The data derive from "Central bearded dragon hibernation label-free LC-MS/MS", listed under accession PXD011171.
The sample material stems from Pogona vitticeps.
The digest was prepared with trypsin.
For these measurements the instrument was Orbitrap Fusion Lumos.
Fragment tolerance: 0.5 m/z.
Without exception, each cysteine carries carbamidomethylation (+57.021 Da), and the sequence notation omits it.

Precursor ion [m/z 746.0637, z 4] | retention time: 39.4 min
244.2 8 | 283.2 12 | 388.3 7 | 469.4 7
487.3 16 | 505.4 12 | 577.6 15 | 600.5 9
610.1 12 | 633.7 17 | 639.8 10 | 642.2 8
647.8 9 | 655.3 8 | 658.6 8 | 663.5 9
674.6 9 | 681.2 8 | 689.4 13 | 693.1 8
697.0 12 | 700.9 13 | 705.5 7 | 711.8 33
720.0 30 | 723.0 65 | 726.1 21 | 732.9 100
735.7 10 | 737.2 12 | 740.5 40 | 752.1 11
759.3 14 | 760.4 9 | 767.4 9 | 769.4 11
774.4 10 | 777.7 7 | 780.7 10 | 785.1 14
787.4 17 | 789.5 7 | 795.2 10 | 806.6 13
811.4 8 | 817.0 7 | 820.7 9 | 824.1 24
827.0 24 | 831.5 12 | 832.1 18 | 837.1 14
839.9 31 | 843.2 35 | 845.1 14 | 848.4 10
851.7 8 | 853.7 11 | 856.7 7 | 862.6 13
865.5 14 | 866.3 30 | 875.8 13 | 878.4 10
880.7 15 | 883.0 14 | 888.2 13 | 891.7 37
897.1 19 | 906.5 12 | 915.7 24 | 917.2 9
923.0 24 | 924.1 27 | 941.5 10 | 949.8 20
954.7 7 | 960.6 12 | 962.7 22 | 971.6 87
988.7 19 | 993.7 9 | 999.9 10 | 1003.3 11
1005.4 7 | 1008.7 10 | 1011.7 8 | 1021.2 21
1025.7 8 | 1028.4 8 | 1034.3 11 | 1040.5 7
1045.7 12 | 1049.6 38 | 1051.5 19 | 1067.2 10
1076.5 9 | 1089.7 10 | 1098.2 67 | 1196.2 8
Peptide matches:
1. CSASVPANPGVCGNCGENVYQCHKCR (0.99)
Formula: C117H185N41O41S5; Calculated monoisotopic mass: 2980.2255 Da; Matched intensity: 20%; Bonds covered: 7 of 25; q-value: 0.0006; Taxon: Pogona vitticeps; Precursor neutral mass: 2980.226 Da; Stretches of unproven order: C1-N8, G13-V19, Q21-R26
Peak identities: 388.3 (b4-H2O), 655.3 (b7-H2O), 787.4 (b8), 888.2 (y6), 891.7 (y14++), 941.5 (b10), 971.6 (y15++), 1021.2 (y16++), 1040.5 (b11), 1049.6 (y17++), 1051.5 (y7), 1098.2 (y18++)